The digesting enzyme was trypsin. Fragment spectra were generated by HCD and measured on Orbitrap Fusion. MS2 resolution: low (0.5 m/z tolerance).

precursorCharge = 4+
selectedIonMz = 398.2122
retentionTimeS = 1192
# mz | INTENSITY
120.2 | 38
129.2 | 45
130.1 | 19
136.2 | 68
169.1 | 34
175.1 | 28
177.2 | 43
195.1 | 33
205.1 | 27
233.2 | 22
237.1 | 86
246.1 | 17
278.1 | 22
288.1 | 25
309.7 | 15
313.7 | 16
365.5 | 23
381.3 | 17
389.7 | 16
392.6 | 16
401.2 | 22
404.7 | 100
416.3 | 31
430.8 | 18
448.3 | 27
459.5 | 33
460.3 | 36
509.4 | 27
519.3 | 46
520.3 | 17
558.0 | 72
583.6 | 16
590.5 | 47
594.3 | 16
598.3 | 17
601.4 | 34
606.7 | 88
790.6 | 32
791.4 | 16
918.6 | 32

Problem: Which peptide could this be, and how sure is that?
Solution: TYNPPVKGDSDKIR
Certainty: 0.99

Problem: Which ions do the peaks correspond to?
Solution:
immonium Y	136.2
y1	175.1
a2	237.1
y2	288.1
y5++	309.7
b7++	401.2
y11+++	404.7
y3	416.3
a4	448.3
y9++	509.4
y10++	558.0
y11++	606.7
y7	790.6
y7 isotope	791.4
y8	918.6

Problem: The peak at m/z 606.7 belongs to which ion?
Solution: At m/z 606.7 the ion is y11++, which denotes the last 11 residues (PPVKGDSDKIR), charge 2+.

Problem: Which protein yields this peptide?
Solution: Acetolactate synthase (KEC54_27820, A0AAX3WHF4), residues 184 to 197 (shared; other genes: 1).

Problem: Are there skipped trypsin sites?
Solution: Missed sites: 2, after K7 and K12.

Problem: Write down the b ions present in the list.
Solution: b7.